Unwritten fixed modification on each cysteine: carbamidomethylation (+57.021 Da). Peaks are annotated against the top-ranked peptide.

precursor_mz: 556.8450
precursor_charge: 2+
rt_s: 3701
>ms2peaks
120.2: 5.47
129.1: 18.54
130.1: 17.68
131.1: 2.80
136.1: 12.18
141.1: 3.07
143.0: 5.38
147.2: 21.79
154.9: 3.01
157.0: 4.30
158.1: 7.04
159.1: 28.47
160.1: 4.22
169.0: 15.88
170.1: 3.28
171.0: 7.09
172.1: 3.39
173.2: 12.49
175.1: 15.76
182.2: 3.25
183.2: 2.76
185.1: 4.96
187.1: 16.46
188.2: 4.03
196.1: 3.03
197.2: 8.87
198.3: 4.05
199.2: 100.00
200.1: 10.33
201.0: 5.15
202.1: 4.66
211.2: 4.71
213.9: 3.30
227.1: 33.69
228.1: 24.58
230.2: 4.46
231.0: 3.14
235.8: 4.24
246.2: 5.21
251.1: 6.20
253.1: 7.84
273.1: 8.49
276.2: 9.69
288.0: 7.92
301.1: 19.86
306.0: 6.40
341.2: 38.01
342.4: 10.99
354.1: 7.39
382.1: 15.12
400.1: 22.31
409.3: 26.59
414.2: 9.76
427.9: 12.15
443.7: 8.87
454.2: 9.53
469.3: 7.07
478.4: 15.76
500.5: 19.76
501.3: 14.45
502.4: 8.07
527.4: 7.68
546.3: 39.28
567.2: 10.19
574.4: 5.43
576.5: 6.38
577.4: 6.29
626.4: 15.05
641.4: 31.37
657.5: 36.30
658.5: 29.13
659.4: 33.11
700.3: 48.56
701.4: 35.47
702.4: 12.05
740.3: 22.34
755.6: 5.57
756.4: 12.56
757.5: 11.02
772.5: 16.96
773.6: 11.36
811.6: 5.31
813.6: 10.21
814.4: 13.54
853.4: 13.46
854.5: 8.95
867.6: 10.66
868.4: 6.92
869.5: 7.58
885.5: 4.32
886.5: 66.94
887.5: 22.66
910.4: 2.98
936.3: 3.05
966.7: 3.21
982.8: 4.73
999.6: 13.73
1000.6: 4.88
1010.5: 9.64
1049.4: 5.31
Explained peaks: {"y(1) +K": 147.2, "y(2) +V": 246.2, "y(3) +Y": 409.3, "y(4) +H": 546.3, "y(5) +L": 659.4, "y(6) +L": 772.5, "y(7) +N": 886.5, "y(8) +L": 999.6, "y(8)^2+": 500.5, "b(2) +LL": 227.1, "b(3) +N": 341.2, "b(4) +L": 454.2, "b(7) +LHY": 867.6, "b(8) +V": 966.7, "y(1)-H2O": 129.1, "y(7)-NH3": 869.5, "a(2)": 199.2, "imm(Y)": 136.1, "b(7) isotope": 868.4, "y(7) isotope": 887.5, "y(8) isotope": 1000.6}
Assignment: LLNLLHYVK
Match confidence: 0.99
Intensity explained: 38% | Bond coverage: 8 of 8 | Organism: Mycolicibacterium smegmatis | Precursor neutral mass: 1111.675 Da | Residues the ladder does not order: none

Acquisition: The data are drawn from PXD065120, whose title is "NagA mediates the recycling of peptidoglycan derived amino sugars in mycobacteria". Organism(s): Mycolicibacterium smegmatis. Experimental condition: material: whole cells; medium: Middlebrook 7H9; time: mid-exponential phase (OD600 0.8); genotype: nagA deletion mutant. Enzyme used for proteolysis: trypsin. MS/MS acquired on Orbitrap Fusion. Fragment masses are of low resolution, good to about 0.5 m/z.